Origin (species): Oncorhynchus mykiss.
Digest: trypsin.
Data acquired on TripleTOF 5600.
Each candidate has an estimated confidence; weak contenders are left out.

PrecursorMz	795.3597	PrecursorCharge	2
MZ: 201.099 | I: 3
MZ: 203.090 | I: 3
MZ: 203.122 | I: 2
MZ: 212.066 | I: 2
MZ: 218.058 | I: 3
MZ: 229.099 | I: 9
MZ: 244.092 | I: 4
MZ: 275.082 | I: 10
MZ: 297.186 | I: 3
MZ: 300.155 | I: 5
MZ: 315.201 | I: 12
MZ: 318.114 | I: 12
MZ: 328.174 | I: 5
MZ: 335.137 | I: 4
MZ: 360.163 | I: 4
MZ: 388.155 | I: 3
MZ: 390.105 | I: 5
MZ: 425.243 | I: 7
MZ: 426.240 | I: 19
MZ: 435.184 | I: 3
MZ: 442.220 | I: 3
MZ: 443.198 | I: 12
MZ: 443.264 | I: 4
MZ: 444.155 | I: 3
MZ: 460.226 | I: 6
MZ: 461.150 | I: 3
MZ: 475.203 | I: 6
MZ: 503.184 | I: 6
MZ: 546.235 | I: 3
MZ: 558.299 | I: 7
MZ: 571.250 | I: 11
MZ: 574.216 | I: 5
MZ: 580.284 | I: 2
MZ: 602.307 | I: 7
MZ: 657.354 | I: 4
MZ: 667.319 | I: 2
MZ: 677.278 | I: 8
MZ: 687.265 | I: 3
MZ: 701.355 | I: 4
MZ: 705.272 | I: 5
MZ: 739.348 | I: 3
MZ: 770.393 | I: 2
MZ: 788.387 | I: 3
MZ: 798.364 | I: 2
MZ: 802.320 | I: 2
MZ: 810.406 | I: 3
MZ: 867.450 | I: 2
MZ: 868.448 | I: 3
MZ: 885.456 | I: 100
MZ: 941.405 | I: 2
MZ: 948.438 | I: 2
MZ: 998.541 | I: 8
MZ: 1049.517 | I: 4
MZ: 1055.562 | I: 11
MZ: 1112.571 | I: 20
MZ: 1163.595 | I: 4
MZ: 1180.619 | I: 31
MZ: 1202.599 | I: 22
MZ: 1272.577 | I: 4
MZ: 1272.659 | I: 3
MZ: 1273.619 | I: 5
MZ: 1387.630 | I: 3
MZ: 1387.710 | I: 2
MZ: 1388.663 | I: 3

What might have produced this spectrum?
- MADC[Carbamidomethyl]GGLPMVDQPAK (very high)

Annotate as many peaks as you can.
229.099 int PM; 244.092 int DQ; 275.082 int C[Carbamidomethyl]GG; 315.201 y3; 318.114 b3; 426.240 y4-NH3; 443.198 int PMVD; 443.264 y4; 558.299 y5; 657.354 y6; 677.278 a7; 687.265 b7-H2O; 705.272 b7; 770.393 y7-H2O; 788.387 y7; 802.320 b8; 867.450 y8-H2O; 885.456 y8; 998.541 y9; 1055.562 y10; 1112.571 y11; 1387.630 y13

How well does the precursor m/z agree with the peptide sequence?
Theoretical m/z 795.3597; mass error 0.0 ppm.

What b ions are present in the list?
b3, b7 and b8.

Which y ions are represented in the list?
y3, y4, y5, y6, y7, y8, y9, y10, y11 and y13.